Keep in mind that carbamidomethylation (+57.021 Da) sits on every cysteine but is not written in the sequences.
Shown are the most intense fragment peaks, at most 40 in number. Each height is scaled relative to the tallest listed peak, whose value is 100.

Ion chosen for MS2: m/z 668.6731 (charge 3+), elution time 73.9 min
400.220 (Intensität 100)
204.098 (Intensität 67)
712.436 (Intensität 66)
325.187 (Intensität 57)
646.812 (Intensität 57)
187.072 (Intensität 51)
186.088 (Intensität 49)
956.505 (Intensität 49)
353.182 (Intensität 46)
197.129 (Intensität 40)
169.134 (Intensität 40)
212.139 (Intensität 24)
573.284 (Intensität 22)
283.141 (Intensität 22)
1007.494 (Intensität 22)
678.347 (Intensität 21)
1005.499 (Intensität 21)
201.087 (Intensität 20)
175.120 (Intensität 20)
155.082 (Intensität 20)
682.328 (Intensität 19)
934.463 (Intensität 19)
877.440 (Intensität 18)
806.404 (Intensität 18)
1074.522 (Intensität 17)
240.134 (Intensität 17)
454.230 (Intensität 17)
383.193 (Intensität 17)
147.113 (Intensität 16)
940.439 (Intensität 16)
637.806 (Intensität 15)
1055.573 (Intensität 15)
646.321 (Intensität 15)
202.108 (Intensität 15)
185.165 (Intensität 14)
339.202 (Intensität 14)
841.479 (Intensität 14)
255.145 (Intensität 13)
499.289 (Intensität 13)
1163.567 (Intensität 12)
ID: GPPTPDLGAAGASAEAAAVPVQG
Confidence in the match: confident, 99%
Next best: none close
Modifications: none
Formula: C86H138N24O31
Precursor error: +0.7 ppm
Matched intensity: 51%
Cleavages seen: 11 of 22
Protein match: Proteasome subunit beta (Esi_0014_0173, D8LF06)
Neutral mass: 2002.997 Da
Order not fixed by the main ion series: G1-P2, P3-T4, P5-L7, G8-A9, S13-A14, E15-A18, P20-V21, Q22-G23
Fragment ions:
ion	m/z
b2	155.082
y2-H2O	186.088
y2-NH3	187.072
y2	204.098
a4	325.187
internal AAVP	339.202
b4	353.182
y4-NH3	383.193
y4	400.220
internal PDLGA	454.230
y5	499.289
b7	678.347
b9	806.404
b10	877.440
b11	934.463
b12	1005.499
b13-H2O	1074.522
b14	1163.567

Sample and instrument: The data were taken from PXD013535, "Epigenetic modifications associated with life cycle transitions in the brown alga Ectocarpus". Sampled organism(s): Ectocarpus siliculosus. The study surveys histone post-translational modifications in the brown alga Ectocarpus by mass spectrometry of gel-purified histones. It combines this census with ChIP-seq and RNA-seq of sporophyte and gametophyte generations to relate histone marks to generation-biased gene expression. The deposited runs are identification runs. Conditions of this sample: strain: Ec32; material: histones from isolated nuclei; extract: acid-extracted histones, SDS-PAGE gel band, protease digest. Digested with trypsin. For these measurements the instrument was Q Exactive HF-X and fragmentation was done by HCD.